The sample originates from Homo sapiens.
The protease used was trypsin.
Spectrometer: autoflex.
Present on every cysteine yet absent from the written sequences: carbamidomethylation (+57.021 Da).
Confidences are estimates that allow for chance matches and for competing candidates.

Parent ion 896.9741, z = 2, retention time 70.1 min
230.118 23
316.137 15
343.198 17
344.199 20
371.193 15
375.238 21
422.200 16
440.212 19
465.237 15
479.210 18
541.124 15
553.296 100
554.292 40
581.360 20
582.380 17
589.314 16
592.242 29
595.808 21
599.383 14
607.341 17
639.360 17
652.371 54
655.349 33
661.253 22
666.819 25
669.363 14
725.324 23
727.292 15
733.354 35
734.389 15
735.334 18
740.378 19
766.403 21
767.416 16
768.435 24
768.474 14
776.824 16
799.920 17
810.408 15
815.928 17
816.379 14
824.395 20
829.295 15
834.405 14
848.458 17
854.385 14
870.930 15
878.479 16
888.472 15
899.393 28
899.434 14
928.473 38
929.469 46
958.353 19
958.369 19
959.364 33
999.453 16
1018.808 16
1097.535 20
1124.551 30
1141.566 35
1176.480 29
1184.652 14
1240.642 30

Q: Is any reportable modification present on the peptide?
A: Yes: cyclisation to pyroglutamate on the N-terminus.

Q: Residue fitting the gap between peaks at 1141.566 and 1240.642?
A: It works out to 99.076, which fits valine (V) (residue mass 99.068).

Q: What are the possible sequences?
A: {"(-17.03)-QLTNLVNVCLGSHINK": "99%"}

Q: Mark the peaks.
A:
| m/z | ion |
|---|---|
| 422.20 | b4-H2O |
| 440.21 | b4 |
| 553.30 | b5 |
| 652.37 | b6 |
| 655.35 | y6 |
| 734.39 | y13 2+ |
| 766.40 | b7 |
| 768.44 | y7 |
| 848.46 | b8-NH3 |
| 928.47 | y8 |
| 1124.55 | y10-NH3 |
| 1141.57 | y10 |
| 1240.64 | y11 |

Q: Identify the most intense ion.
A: The peak at m/z 553.296 is b5: the first 5 residues (QLTNL), charge 1+.